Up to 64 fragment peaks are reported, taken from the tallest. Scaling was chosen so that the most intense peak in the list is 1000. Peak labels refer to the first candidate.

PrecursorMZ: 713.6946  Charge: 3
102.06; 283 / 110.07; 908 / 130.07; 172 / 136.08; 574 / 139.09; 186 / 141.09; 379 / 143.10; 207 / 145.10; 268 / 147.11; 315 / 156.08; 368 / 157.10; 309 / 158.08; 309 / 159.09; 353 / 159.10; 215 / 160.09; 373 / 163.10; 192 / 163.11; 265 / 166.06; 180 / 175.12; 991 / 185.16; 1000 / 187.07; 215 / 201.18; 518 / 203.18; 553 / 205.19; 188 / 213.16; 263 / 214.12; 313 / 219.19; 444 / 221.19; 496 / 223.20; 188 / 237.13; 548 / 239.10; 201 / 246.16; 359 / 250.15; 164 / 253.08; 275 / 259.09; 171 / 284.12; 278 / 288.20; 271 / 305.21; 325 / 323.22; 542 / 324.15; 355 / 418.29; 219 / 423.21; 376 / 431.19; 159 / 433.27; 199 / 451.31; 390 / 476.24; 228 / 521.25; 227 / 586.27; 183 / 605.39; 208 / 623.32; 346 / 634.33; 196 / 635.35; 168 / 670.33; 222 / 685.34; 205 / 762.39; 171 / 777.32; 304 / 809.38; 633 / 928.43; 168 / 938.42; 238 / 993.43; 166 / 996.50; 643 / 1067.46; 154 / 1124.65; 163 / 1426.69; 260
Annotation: 102.06 -> E immonium | 110.07 -> H immonium | 175.12 -> y1 | 185.16 -> a2 | 213.16 -> b2 | 214.12 -> internal-VGG | 284.12 -> internal-PGE | 431.19 -> internal-PGEF | 521.25 -> y4 | 634.33 -> y5 | 762.39 -> y6 | 996.50 -> b11 | 1426.69 -> y12
Matches:
* IVGGVEASPGEFPHQISMQR (90%)
Molecular formula: C93H147N27O29S; Calculated monoisotopic mass: 2138.0579 Da; Share of listed intensity explained: 27%; Backbone bonds with an ion: 7 of 19; Protein: Trypsin 3 (C7M84_020195, A0A3R7PD60); Location: 33-52; Protein's organism: Penaeus vannamei

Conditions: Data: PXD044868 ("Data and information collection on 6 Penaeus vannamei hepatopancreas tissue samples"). In terms of species, the sample is from Penaeus vannamei. Experimental condition: material: hepatopancreas; treatment: white spot syndrome virus infection; time: 12 h post infection. The enzyme used for digestion was trypsin. MS/MS acquired on Q Exactive HF.